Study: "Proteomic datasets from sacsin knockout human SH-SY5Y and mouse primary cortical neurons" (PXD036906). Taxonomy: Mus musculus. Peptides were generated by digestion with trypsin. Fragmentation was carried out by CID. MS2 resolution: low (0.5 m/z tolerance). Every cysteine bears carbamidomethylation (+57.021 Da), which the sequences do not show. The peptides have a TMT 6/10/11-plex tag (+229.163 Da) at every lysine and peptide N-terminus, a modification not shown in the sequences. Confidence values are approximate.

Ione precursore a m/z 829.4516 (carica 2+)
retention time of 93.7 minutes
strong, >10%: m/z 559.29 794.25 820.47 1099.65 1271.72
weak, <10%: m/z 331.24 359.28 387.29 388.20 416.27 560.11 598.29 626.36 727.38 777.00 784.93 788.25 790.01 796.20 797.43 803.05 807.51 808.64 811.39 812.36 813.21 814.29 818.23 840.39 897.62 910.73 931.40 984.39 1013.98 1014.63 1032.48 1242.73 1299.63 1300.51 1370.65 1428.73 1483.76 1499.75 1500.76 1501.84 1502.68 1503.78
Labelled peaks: 387.29: y3 +VLR, 559.29: y5 +GD, 818.23: y8 +GSD, 931.40: y9 +L, 1032.48: y10 +T, 1242.73: y12 +PL, 1299.63: y13 +G, 359.28: b1 +E, 626.36: b4 +GPL, 727.38: b5 +T, 840.39: b6 +L, 1099.65: b9 +GSD, 1271.72: b11 +GD, 1370.65: b12 +V, 1483.76: b13 +L, 1014.63: y10-H2O, 820.47: precursor-H2O++, 560.11: y5 M+1, 1300.51: y13 M+1
Match: EGPLTLGSDGDVLR
Confidence: almost certain
Modifications: only the fixed ones | Chemical formula: C68[13C]4H121N18[15N]O25 | Theoretical neutral mass: 1656.8886 Da | Precursor mass error: +0.1 ppm | Intensity explained: 47% | Bond coverage: 9 of 13 | Protein's organism: Mus musculus | Observed mass: 1656.889 Da | Order taken from the database: P3-L4, G7-D9, G10-D11